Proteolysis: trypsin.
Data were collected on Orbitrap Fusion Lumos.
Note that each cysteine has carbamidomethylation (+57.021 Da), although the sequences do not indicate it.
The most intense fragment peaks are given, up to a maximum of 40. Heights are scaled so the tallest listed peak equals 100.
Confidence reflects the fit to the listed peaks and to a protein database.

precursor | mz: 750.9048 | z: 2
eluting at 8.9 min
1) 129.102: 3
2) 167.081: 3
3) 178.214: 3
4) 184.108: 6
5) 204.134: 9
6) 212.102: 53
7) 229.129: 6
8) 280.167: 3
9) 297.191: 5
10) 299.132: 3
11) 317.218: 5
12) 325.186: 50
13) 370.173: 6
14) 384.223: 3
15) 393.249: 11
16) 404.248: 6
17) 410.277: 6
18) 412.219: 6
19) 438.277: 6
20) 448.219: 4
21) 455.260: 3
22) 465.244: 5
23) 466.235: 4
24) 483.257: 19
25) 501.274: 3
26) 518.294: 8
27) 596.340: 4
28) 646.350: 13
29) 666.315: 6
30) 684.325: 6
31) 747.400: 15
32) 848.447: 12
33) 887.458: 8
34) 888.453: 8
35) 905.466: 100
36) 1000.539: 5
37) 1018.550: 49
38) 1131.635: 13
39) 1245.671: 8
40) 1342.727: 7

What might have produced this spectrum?
ASPNLIGTTGANSLGK (secure)

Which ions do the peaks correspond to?
129.102  y1-H2O
184.108  PN-CO internal
204.134  y2
212.102  PN internal
299.132  SPN internal
317.218  y3
325.186  PNL internal
370.173  b4
404.248  y4
412.219  SPNL internal
455.260  a5
465.244  b5-H2O
466.235  b5-NH3
483.257  b5
518.294  y5
596.340  b6
646.350  y7
747.400  y8
848.447  y9
887.458  y10-H2O
888.453  y10-NH3
905.466  y10
1000.539  y11-H2O
1018.550  y11
1131.635  y12
1245.671  y13
1342.727  y14

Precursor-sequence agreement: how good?
The m/z should be 750.9045 in theory, so the error is +0.5 ppm.

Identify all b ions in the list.
b4, b5 and b6.